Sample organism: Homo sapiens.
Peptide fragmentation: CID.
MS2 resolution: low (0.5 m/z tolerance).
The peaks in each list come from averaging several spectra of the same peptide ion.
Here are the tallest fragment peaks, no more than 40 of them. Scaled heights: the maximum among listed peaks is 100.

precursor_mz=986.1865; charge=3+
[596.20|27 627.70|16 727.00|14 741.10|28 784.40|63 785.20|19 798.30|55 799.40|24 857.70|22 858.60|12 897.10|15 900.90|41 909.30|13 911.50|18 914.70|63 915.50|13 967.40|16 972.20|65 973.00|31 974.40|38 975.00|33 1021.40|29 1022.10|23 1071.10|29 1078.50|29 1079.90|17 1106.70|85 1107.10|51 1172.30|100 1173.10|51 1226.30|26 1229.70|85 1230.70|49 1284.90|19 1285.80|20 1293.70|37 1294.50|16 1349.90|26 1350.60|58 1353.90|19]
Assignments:
596.20,b5-18
741.10,y14^2
784.40,y15^2
798.30,y8
799.40,y8 M+1
900.90,y25^3
909.30,b25^3
911.50,y9
914.70,y17^2
972.20,y18^2
1071.10,b19-18^2
1078.50,y20^2
1079.90,b19^2
1106.70,y21^2
1172.30,y22^2
1229.70,y23^2
1284.90,y24-18^2
1293.70,y24^2
1350.60,y25^2
Possible identities:
* EQLQDMGLVDLFSPEKSKLPGIVAEGR: near certain
Modifications: none | Share of listed intensity explained: 61% | Backbone bonds with an ion: 13 of 26 | Source protein: Antithrombin-III (SERPINC1, P01008) | Protein positions: 365-391 | Residues whose order the peaks leave open: E1-Q2, L8-V9, L11-F12, P14-K18, P20-E25, G26-R27